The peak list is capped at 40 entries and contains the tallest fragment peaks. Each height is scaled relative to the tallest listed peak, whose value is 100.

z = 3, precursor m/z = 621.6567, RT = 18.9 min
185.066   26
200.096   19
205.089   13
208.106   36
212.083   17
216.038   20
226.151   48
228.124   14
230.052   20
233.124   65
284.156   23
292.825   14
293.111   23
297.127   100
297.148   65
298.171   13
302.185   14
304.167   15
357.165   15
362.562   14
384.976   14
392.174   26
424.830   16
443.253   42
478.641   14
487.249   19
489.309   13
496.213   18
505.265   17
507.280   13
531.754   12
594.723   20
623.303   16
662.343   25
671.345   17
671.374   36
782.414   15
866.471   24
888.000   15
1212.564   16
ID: EYVLPSFEVQVEPAQK [0.90]
Mass error: +1.1 ppm
Share of listed intensity explained: 20%
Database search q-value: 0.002
Precursor neutral mass: 1861.948 Da
Residues the ladder does not order: E1-Y2, P5-Q10, V11-E12, P13-K16
Peak labels: 443.253 y(4) | 671.374 y(6) | 392.174 b(3) | 293.111 b(2) | 487.249 b(4)-H2O | 505.265 b(4) | 671.345 b(6)-H2O | 782.414 y(7)-NH3

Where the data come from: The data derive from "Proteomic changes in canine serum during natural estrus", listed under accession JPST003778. Sample details: organism: Canis lupus familiaris; material: serum. The digestion used trypsin.